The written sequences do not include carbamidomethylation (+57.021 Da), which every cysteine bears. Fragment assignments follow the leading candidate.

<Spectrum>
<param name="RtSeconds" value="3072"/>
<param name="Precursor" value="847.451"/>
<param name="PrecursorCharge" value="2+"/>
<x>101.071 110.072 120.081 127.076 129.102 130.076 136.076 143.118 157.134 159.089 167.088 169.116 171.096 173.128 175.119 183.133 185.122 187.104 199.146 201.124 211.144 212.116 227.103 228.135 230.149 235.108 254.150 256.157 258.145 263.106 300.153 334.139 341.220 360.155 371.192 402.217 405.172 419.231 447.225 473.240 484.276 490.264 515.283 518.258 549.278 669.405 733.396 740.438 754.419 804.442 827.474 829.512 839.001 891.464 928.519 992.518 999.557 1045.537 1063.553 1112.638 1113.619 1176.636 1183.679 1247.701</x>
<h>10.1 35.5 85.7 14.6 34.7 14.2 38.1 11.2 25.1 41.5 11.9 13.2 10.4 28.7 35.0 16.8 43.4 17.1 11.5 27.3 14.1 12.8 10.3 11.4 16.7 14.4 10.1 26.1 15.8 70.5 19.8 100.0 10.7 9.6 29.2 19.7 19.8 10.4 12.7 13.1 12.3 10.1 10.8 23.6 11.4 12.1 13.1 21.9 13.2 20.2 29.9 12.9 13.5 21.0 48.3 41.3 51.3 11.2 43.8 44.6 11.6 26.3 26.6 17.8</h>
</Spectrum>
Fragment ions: 120.081 imm(F), 175.119 y1, 235.108 a2, 263.106 b2, 300.153 DAL internal, 334.139 b3, 371.192 DALA internal, 419.231 a4, 447.225 b4, 490.264 a5, 518.258 b5, 549.278 y4, 669.405 y6-CH4SO, 733.396 y6, 740.438 y7-CH4SO, 804.442 y7, 827.474 y8-CH4SO, 891.464 y8, 928.519 y9-CH4SO, 992.518 y9, 999.557 y10-CH4SO, 1045.537 y10-H2O, 1063.553 y10, 1112.638 y11-CH4SO, 1176.636 y11, 1183.679 y12-CH4SO, 1247.701 y12
Best match: FDALALATSAALM[Oxidation]NIR (prob. 99%)
Monoisotopic mass: 1692.8869 Da | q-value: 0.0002 | Taxon: Homo sapiens | Measured neutral mass: 1692.887 Da

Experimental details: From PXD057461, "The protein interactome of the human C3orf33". Derived from Homo sapiens. Sample conditions: strain: U2OS; material: cells; genotype: stable expression of 3xFlag-tagged C3orf33; treatment: anti-Flag affinity purification; medium: DMEM high glucose with 10% FBS; extract: anti-Flag bead eluate (3xFlag peptide competition). The proteins had been digested by trypsin. Acquired on Q Exactive.